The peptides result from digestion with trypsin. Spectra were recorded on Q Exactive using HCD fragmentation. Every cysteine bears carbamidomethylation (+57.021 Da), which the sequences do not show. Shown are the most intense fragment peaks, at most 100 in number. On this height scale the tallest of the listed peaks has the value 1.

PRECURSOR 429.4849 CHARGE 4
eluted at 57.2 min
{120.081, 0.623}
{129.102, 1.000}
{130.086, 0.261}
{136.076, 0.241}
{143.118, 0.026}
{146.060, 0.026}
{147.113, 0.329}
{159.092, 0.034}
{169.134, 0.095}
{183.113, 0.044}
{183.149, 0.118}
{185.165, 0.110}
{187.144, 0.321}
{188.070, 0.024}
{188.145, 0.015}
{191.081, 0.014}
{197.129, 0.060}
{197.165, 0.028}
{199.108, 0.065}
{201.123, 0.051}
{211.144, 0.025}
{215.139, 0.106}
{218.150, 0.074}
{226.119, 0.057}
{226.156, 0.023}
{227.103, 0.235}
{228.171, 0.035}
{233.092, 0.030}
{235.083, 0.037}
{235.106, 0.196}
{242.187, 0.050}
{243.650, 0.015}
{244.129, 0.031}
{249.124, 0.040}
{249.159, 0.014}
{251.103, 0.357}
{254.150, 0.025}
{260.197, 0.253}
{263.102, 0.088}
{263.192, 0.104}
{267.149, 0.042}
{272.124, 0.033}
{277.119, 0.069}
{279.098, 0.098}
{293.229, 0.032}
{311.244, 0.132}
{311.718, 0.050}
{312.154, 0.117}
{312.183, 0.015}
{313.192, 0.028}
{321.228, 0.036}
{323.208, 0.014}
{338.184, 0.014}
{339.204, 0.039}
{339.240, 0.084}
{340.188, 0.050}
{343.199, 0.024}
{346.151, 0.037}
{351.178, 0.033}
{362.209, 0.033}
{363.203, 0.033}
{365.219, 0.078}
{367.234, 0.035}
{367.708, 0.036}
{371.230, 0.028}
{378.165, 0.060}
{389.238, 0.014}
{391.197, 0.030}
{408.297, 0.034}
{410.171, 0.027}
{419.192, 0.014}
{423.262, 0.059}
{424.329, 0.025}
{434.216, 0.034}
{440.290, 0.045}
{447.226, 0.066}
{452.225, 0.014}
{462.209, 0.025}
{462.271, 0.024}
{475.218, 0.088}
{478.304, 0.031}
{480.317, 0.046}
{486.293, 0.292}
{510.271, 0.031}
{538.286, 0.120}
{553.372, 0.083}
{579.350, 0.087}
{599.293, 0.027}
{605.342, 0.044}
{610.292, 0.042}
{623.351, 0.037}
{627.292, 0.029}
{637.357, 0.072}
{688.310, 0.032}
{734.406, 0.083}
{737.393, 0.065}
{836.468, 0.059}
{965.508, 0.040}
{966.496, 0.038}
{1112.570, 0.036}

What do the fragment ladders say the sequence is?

The precursor has m/z 429.4849 and charge 4+, which gives a neutral mass of 1713.910 Da.

The y ions, taken from the C-terminus, build up from water plus a proton (19.018):
y1 147.113: +128.095 = K
y2 260.197: +113.084 = L/I
y3 389.238: +129.041 = E
y4 486.293: +97.055 = P
y5 623.351: +137.058 = H
y6 737.393: +114.042 = N
y7 836.468: +99.075 = V
y8 965.508: +129.040 = E
y9 1112.570: +147.062 = F
Step from the last y ion to MH+: 602.35 = a gap, left open

So far the sequence reads [602.35 Da]FEVNHPELK, with masses in place of the unread parts. Each L may be isoleucine.

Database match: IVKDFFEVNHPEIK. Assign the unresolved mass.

602.35 Da is IVKDF, whose residues add up to 602.343.
Whole peptide: calculated 1713.909 Da, measured 1713.910.

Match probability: 0.99
Fragment annotation:
| m/z | ion |
|---|---|
| 147.113 | y1 |
| 260.197 | y2 |
| 389.238 | y3 |
| 486.293 | y4 |
| 243.650 | y4^2+ |
| 623.351 | y5 |
| 312.183 | y5^2+ |
| 737.393 | y6 |
| 836.468 | y7 |
| 965.508 | y8 |
| 1112.570 | y9 |
| 129.102 | y1-18 |
| 130.086 | y1-17 |
| 242.187 | y2-18 |
| 371.230 | y3-18 |
| 605.342 | y5-18 |
| 185.165 | a2 |
| 340.188 | internal PEI |
| 343.199 | internal VKD |
| 351.178 | internal VNH |
| 391.197 | internal KDF |
| 410.171 | internal DFF |
| 120.081 | imm. F |
Likely also present: TIKPIPVDYIK/3 at m/z 429.60, with b2 215.139, y3 423.262, b4 440.290, y4 538.286, b5 553.372, y5 637.357, y6 734.406